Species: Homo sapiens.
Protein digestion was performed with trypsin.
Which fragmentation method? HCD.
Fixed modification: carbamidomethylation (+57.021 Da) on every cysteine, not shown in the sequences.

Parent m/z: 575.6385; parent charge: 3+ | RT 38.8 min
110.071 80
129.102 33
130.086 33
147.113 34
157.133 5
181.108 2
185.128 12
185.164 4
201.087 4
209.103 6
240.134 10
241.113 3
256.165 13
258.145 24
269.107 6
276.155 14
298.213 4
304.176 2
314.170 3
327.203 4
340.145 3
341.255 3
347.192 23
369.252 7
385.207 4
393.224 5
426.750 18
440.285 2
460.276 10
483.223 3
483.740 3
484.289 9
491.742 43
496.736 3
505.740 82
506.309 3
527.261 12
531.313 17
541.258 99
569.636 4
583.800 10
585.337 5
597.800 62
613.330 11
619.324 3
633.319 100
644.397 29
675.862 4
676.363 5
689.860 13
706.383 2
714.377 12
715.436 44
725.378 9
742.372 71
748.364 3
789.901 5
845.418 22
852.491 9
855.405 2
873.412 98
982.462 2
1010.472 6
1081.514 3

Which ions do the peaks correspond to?
y1 +K (147.113); y2 +E (276.155); y3 +A (347.192); y4 +I (460.276); y5 +A (531.313); y6 +L (644.397); y7 +A (715.436); y8 +H (852.491); y8^2+ (426.750); b4 (484.289); b5 +E (613.330); b6 +E (742.372); b7 +M (873.412); b8 +H (1010.472); b8^2+ (505.740); b9 +A (1081.514); b9^2+ (541.258); b10^2+ +L (597.800); b11^2+ +A (633.319); b12^2+ +I (689.860); b13^2+ +A (725.378); b14^2+ +E (789.901); y1-H2O (129.102); y1-NH3 (130.086); y2-H2O (258.145); y13-NH3^2+ (748.364); b7-H2O (855.405); b8-H2O^2+ (496.736); a2 (185.164); a5 (585.337); a6 (714.377); a7 (845.418); prec-H2O^3+ (569.636); AL-CO internal (157.133); HA-CO internal (181.108); AL internal (185.128); AE internal (201.087); HA internal (209.103); MH-CO internal (241.113); ALA internal (256.165); MH internal (269.107); LAI internal (298.213); IAE internal (314.170); MHA internal (340.145); ALAI internal (369.252); AIAE internal (385.207); HALA internal (393.224); immonium H (110.071)

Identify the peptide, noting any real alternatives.
- VLRDEEMHALAIAEK, 99%

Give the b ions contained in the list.
b4, b5, b6, b7, b8, b9, b10, b11, b12, b13 and b14.

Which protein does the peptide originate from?
Coiled-coil domain-containing protein 146 (CCDC146, Q8IYE0), residues 872 to 886.